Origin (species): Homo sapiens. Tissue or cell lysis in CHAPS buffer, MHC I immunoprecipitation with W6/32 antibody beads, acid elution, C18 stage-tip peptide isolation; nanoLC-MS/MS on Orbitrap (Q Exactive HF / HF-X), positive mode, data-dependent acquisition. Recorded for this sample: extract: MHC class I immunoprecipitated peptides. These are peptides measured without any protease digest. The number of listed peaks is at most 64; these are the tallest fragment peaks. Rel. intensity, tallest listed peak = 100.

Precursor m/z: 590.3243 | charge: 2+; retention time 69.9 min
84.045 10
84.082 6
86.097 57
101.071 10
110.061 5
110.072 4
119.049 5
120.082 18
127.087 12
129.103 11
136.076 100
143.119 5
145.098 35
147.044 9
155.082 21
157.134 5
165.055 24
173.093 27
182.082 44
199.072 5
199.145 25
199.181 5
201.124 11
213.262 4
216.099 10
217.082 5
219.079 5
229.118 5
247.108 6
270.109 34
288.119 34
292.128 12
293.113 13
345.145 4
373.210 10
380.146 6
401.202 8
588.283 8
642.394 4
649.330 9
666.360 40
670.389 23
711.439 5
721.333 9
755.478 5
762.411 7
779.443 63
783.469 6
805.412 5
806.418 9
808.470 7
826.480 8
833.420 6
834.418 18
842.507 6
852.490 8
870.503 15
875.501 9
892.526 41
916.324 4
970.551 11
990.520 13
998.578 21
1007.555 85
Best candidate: ATDLIRISQY (secure)
Chemical formula: C52H86N14O17; Intensity explained: 77%; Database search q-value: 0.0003; Taxon: Homo sapiens; Precursor neutral mass: 1178.634 Da; Stretches of unproven order: A1-T2
Marked peaks: 136.076 immonium Y, 1007.555 y8, 779.443 y6, 86.097 immonium L/I, 182.082 y1, 892.526 y7, 666.360 y5, 145.098 a2, 288.119 b3, 270.109 b3-H2O, 173.093 b2, 670.389 b6, 998.578 b9, 155.082 b2-H2O, 870.503 b8, 990.520 y8-NH3, 293.113 y2-NH3, 292.128 y2-H2O, 201.124 internal-IS, 373.210 a4, 84.045 immonium Q-NH3, 216.099 internal-SQ, 101.071 immonium Q, 649.330 y5-NH3, 875.501 y7-NH3, 401.202 b4, 852.490 b8-H2O, 762.411 y6-NH3, 380.146 y3-NH3, 842.507 a8, 783.469 b7, 755.478 a7, 217.082 internal-TD, 199.072 internal-TD-H2O, 229.118 internal-DL, 642.394 a6